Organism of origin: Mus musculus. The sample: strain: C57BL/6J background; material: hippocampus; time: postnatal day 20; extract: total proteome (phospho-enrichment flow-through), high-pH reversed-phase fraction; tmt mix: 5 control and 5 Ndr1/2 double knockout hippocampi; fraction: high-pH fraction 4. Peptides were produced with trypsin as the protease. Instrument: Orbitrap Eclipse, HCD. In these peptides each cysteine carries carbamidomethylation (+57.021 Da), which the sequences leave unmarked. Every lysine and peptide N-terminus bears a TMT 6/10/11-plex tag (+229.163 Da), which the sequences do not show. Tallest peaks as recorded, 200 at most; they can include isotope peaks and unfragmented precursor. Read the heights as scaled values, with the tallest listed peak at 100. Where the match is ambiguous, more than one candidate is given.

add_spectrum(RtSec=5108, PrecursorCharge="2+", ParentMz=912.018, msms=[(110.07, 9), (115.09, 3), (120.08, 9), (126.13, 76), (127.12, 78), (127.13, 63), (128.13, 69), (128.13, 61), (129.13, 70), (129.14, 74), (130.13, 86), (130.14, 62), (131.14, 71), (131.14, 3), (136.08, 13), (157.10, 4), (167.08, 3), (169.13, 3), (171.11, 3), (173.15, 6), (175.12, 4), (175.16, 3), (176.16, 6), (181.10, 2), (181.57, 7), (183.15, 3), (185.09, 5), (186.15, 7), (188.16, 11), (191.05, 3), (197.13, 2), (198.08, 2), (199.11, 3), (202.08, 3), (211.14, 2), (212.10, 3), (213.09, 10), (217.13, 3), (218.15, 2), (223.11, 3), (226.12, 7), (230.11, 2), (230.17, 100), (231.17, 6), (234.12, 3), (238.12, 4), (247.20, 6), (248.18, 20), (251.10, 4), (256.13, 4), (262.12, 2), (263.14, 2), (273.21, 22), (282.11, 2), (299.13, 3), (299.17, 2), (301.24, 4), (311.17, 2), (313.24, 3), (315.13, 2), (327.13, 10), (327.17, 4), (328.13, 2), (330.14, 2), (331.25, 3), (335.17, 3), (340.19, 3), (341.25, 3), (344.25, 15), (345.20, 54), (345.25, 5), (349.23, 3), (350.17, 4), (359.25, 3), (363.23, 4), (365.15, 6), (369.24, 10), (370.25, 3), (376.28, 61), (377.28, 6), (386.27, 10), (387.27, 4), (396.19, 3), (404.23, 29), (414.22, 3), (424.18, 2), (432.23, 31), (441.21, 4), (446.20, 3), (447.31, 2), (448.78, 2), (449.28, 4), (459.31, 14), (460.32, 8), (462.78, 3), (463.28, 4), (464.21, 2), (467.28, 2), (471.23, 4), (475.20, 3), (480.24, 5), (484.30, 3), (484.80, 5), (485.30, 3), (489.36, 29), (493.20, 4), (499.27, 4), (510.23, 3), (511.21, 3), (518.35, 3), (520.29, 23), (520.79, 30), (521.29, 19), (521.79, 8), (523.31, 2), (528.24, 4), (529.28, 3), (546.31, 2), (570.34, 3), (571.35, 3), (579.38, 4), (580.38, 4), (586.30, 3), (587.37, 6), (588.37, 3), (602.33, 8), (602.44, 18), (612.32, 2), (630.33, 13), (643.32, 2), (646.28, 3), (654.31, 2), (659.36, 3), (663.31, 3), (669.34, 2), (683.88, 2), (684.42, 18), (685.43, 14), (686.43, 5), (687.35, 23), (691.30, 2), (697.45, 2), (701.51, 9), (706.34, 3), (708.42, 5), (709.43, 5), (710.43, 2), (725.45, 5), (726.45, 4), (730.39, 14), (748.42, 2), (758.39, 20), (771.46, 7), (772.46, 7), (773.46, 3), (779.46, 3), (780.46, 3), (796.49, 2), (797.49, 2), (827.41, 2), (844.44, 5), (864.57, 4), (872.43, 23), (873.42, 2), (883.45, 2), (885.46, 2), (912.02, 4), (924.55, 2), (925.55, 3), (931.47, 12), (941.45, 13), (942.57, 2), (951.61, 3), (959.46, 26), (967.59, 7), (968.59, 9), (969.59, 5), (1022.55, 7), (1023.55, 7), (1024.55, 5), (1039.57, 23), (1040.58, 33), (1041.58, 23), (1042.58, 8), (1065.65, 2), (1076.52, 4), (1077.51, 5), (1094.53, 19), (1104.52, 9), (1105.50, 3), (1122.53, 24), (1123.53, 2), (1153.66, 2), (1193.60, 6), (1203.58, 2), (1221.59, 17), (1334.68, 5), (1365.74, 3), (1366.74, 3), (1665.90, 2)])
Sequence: DSPTGANSYVIIK
How sure: 0.99
Mods: only the fixed ones
Formula: C76[13C]8H137N17[15N]2O25
Share of listed intensity explained: 65%
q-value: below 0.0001
From protein: Calpain-5 (Capn5, O08688)
Observed mass: 1822.021 Da
Fragment ions:
reporter: 126.13
reporter: 127.12
reporter: 127.13
reporter: 128.13
reporter: 128.13
reporter: 129.13
reporter: 129.14
reporter: 130.13
reporter: 130.14
reporter: 131.14
reporter: 131.14
imm(Y): 136.08
int. TGA-H2O: 212.10
int. TGA: 230.11
intact tag: 230.17
intact tag isotope: 231.17
int. PTG-H2O: 238.12
int. PTG: 256.13
int. PTGA: 327.17
int. GANS: 330.14
b1+: 345.20
int. SYV: 350.17
y1-NH3+: 359.25
int. NSY: 365.15
y1+: 376.28
y1+ isotope: 377.28
a2+: 404.23
b2-H2O+: 414.22
b2+: 432.23
int. PTGAN: 441.21
int. NSYV: 464.21
y2+: 489.36
int. PTGANS: 528.24
b3+: 529.28
a4+: 602.33
y3+: 602.44
b4-H2O+: 612.32
b4+: 630.33
a5+: 659.36
b5-H2O+: 669.34
b5+: 687.35
y4+: 701.51
a6+: 730.39
b6+: 758.39
a7+: 844.44
y5+: 864.57
b7+: 872.43
precursor++: 912.02
a8+: 931.47
b8-H2O+: 941.45
y6+: 951.61
b8+: 959.46
y7+: 1065.65
a9+: 1094.53
b9-H2O+: 1104.52
b9-NH3+: 1105.50
b9+: 1122.53
b9+ isotope: 1123.53
a10+: 1193.60
b10-H2O+: 1203.58
b10+: 1221.59
b11+: 1334.68